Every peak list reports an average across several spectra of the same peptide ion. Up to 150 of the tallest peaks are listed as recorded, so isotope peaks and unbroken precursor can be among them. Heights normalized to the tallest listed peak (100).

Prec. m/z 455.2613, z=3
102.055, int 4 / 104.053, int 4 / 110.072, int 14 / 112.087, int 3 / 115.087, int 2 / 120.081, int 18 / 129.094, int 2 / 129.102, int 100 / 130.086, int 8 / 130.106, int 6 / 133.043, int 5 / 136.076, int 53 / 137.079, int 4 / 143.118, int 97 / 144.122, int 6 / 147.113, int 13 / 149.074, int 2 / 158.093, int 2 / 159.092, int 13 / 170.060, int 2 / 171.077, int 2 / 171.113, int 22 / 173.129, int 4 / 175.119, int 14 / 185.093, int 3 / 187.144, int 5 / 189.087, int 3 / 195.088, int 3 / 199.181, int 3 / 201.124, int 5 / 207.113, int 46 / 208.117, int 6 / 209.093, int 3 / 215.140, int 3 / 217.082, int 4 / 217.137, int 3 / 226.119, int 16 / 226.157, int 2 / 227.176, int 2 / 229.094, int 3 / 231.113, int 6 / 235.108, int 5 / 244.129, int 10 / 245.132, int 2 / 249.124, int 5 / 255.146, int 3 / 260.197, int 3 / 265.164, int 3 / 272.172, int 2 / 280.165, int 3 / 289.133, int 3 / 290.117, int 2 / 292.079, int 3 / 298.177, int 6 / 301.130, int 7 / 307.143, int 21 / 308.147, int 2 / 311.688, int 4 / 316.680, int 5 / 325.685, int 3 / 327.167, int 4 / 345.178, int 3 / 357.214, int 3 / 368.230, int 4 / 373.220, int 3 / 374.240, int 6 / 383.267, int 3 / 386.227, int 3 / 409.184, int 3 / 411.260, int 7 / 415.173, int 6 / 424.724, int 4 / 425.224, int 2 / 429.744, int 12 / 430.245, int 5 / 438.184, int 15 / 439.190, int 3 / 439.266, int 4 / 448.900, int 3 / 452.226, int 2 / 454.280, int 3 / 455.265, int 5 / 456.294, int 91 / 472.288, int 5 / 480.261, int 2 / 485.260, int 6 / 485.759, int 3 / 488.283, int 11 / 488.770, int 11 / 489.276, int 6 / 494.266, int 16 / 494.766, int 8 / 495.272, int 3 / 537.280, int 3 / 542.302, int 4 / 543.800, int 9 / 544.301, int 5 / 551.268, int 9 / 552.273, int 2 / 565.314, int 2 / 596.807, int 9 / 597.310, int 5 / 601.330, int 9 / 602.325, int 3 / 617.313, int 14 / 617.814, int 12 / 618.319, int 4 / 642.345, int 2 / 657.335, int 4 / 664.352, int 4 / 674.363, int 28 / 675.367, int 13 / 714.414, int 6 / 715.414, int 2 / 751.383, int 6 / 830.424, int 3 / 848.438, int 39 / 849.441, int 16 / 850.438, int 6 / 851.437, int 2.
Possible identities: {"HGVDKLLEVTPR": 0.90}
Modified residues: none
Chemical formula: C60H102N18O18
Theoretical neutral mass: 1362.7619 Da
Explained intensity: 9%
From protein: Protein HemY (hemY, P0ACB7)
Location: 174-185
Organism: Escherichia coli
Residues the ladder does not order: H1-G2, V3-D4
Ions assigned:
102.055 → immonium E
110.072 → immonium H
112.087 → immonium R-NH3
158.093 → y1-NH3
175.119 → y1
195.088 → b2
255.146 → y2-NH3
272.172 → y2
316.680 → b6-H2O²⁺
325.685 → b6²⁺
373.220 → y3
409.184 → b4
454.280 → y4-H2O
455.265 → parent³⁺
472.288 → y4
537.280 → b5
601.330 → y5
602.325 → y5 13C
714.414 → y6
715.414 → y6 13C

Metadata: Material from Escherichia coli was analysed. Peptide fragmentation: HCD.